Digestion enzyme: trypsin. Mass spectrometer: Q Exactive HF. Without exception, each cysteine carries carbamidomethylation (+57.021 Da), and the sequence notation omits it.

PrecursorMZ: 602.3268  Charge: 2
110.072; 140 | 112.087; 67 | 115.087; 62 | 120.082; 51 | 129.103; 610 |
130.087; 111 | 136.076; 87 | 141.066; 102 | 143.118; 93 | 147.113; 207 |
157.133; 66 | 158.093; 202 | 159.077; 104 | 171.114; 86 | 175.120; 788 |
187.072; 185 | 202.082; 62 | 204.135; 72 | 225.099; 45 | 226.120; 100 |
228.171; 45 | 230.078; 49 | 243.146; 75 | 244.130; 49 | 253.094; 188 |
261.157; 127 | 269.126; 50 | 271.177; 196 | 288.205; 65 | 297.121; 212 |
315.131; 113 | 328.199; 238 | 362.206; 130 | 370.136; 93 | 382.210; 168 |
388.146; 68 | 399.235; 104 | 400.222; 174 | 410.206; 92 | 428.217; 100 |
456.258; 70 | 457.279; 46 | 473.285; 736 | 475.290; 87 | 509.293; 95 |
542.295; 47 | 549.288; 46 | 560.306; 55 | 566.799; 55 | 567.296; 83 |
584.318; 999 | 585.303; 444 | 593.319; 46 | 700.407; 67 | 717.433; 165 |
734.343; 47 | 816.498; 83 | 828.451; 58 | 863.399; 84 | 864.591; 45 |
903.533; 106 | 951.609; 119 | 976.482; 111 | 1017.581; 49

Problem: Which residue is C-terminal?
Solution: Lysine, i.e. K.

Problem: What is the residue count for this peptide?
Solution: The peptide has 11 residues.

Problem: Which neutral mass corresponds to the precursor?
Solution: A neutral mass of 1202.639 Da follows from (m/z − 1.00728) × 2.

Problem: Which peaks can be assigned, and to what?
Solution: 129.103 -> y1-H2O, 130.087 -> y1-NH3, 147.113 -> y1, 159.077 -> a2, 187.072 -> b2, 243.146 -> y2-H2O, 244.130 -> y2-NH3, 261.157 -> y2, 362.206 -> y3, 370.136 -> b4-H2O, 388.146 -> b4, 457.279 -> y4-H2O, 475.290 -> y4, 509.293 -> y9^2+, 566.799 -> y10^2+, 593.319 -> precursor-H2O^2+, 700.407 -> y6-NH3, 717.433 -> y6, 816.498 -> y7, 903.533 -> y8, 1017.581 -> y9

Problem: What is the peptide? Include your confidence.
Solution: ADNSVNKLTNK (fairly confident, 90%)

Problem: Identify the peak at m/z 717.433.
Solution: The signal at m/z 717.433 corresponds to y6, namely the last 6 residues (NKLTNK), charge 1+.

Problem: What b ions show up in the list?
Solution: b2 and b4.

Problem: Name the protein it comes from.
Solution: Laminin subunit alpha-3 (LAMA3, Q16787), residues 2335 to 2345.

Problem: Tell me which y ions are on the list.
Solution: y1, y2, y3, y4, y6, y7, y8, y9 and y10.